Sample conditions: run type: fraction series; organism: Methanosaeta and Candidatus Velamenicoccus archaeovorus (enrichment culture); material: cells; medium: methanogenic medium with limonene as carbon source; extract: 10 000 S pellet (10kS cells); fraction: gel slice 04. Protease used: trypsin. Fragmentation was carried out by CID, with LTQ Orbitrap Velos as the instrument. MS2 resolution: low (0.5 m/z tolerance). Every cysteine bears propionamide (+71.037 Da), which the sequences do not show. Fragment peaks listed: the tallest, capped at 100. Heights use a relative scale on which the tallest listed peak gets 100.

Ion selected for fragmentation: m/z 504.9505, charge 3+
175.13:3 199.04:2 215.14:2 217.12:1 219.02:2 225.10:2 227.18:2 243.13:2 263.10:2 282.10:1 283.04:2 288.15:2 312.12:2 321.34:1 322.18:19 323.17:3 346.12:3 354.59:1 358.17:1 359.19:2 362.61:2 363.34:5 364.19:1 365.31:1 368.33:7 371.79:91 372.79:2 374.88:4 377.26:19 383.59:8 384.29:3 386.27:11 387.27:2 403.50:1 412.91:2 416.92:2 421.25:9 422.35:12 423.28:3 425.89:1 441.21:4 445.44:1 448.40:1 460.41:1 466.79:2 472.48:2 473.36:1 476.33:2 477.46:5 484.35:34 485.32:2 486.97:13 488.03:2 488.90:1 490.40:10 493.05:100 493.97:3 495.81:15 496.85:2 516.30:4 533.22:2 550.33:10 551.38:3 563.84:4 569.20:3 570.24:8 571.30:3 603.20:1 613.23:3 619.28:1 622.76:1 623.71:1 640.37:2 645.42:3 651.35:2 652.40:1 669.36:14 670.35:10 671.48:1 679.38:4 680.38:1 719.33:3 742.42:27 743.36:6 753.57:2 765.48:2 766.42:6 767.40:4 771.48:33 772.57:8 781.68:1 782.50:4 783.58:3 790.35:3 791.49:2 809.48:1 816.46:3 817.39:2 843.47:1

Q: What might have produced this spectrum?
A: {"IREGLTTPEEVLR": "high"}

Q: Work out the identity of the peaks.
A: y1 175.13, y6++ 371.79, b7-H2O++ 377.26, b7++ 386.27, y7++ 422.35, b9-H2O++ 490.40, y4 516.30, b10++ 563.84, b5 569.20, y5 645.42, y6 742.42, y6 iso1 743.36, b7 771.48, b7 iso1 772.57

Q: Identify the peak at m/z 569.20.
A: Identity of m/z 569.20: b5 - the first 5 residues (IREGL), charge 1+.